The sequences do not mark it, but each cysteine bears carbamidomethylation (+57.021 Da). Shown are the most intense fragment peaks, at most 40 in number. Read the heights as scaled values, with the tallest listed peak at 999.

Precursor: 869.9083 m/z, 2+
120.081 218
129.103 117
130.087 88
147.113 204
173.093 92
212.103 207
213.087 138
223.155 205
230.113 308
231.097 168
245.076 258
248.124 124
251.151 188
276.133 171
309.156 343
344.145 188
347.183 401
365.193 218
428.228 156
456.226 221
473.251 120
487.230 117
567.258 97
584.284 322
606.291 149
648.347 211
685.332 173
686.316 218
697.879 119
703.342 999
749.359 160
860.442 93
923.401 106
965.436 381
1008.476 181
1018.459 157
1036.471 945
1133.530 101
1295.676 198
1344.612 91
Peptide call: HINPTGETDAPPNFQT (confident)
Calculated mass: 1737.7958 Da
Intensity explained: 77%
Protein: Nematode cuticle collagen N-terminal domain-containing protein (col-140, Q19813)
Residues: 59-74
Precursor neutral mass: 1737.802 Da
Order not shown by the fragments: H1-I2, P4-E7, T8-D9, P12-N13, Q15-T16
Explained peaks: imm. F 120.081, internal NP 212.103, a2 223.155, y2-H2O 230.113, y2-NH3 231.097, y2 248.124, b2 251.151, internal FQ 276.133, internal PPN 309.156, b3-H2O 347.183, b3 365.193, internal PPNF 456.226, internal PNFQ 487.230, b11^2 567.258, internal PPNFQ 584.284, y5 606.291, y6-H2O 685.332, y6-NH3 686.316, y6 703.342, b7 749.359, b9 965.436, a10 1008.476, b10-H2O 1018.459, b10 1036.471, b11 1133.530, b13 1344.612

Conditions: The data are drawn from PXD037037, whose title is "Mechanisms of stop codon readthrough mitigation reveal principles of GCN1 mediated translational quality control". The study's record names Caenorhabditis elegans and Homo sapiens. Enzyme used for proteolysis: trypsin. These are HCD spectra acquired on Q Exactive HF.